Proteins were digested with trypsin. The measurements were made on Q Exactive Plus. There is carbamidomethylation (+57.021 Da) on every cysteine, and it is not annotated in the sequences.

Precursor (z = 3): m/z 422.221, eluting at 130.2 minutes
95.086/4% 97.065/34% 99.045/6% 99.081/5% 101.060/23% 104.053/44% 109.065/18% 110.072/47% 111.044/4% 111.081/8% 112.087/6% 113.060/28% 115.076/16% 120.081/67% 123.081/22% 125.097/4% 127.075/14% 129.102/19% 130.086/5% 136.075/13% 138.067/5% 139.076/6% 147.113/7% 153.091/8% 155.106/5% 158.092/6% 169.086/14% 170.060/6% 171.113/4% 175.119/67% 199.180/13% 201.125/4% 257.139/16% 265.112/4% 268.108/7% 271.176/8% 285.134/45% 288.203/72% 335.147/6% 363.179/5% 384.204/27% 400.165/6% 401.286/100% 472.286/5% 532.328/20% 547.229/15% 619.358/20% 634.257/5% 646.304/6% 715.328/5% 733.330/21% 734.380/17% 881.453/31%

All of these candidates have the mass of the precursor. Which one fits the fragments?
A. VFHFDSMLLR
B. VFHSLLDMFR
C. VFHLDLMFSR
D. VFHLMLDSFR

VFHFDSMLLR, option A. How many b and y ions match? 10 for A, 3 for B, 3 for C and 3 for D.

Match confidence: confident
Labelled peaks:
104.05	imm(M)
110.07	imm(H)
112.09	imm(R-NH3)
120.08	imm(F)
158.09	y(1)-NH3
175.12	y(1)
257.14	internal FH-CO
271.18	y(2)-NH3
285.13	internal FH
288.20	y(2)
384.20	b(3)
401.29	y(3)
532.33	y(4)
547.23	internal FHFD
619.36	y(5)
646.30	b(5)
733.33	b(6)
734.38	y(6)
881.45	y(7)